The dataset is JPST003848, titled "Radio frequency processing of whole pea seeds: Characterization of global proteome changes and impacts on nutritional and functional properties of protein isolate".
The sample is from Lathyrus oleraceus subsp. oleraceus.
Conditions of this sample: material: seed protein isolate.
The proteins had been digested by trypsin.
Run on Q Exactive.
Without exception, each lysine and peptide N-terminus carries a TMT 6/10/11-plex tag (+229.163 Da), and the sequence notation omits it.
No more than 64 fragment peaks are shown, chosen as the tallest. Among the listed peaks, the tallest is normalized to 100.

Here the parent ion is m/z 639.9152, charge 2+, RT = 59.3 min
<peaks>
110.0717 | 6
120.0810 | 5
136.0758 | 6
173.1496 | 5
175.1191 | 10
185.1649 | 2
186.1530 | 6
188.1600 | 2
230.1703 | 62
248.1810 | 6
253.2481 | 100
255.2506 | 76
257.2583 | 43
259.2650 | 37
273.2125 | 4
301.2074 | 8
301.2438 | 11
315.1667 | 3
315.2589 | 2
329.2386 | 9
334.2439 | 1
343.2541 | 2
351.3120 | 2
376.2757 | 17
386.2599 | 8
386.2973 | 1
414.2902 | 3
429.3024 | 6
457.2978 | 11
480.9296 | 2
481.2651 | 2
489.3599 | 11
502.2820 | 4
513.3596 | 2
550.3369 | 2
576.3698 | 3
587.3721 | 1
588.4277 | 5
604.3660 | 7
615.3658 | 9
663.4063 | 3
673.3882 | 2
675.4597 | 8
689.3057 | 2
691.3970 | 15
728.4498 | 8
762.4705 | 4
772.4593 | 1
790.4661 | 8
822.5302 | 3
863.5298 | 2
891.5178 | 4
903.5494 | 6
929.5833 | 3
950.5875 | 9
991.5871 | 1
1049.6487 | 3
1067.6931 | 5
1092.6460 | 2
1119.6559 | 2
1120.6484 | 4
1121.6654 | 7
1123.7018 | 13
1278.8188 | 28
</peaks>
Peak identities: 376.2757 -> y1, 489.3599 -> y2, 588.4277 -> y3, 675.4597 -> y4, 822.5302 -> y5, 950.5875 -> y7, 329.2386 -> b1, 386.2599 -> b2, 457.2978 -> b3, 604.3660 -> b4, 691.3970 -> b5, 790.4661 -> b6, 903.5494 -> b7, 673.3882 -> b5-18, 772.4593 -> b6-18, 301.2438 -> a1, 429.3024 -> a3, 576.3698 -> a4, 663.4063 -> a5, 762.4705 -> a6, 1278.8188 -> parent, 120.0810 -> F immonium, 230.1703 -> whole tag
Candidate peptides:
- VGAFSVLK: firm, 99%
Modifications: only the fixed ones
Calculated monoisotopic mass: 1277.8113 Da
Backbone bonds with an ion: 7 of 7
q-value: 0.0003
Source protein: Cullin-associated NEDD8-dissociated protein 1 (KIW84_040019, A0A9D4X8W1)
Location: 444-451
Organism: Pisum sativum
Observed mass: 1277.816 Da
Residues whose order the peaks leave open: none